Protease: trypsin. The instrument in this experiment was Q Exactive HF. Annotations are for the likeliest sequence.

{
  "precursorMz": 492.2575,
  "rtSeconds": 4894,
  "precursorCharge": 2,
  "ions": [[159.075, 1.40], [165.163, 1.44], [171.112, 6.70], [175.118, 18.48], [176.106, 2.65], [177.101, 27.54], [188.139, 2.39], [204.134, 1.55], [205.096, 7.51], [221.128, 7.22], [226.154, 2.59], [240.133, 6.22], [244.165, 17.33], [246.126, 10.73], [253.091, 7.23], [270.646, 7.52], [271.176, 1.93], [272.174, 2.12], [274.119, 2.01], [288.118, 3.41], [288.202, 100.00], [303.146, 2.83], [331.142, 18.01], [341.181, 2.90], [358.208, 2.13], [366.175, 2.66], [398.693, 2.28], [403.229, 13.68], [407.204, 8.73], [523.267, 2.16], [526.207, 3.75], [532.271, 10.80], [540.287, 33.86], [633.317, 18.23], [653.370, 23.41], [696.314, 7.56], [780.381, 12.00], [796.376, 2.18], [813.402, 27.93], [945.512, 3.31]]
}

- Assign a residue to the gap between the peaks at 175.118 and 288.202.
  The gap equals 113.084 and corresponds to leucine or isoleucine (L/I), which has a residue mass of 113.084.

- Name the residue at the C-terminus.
  It is arginine (R).

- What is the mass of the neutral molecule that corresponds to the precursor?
  The value is 982.500 Da, the product of (m/z − 1.00728) and 2.

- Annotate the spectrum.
    171.11 int GL
  175.12 y1
  253.09 int HN[+0.9840]
  270.65 y4++
  271.18 y2-NH3
  288.20 y2
  303.15 a3
  331.14 b3
  366.18 int LHN[+0.9840]
  403.23 y3
  540.29 y4
  653.37 y5
  696.31 b6

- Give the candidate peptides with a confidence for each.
  #1 C[+57.0215]GLLHN[+0.9840]LR [very strong, 99%]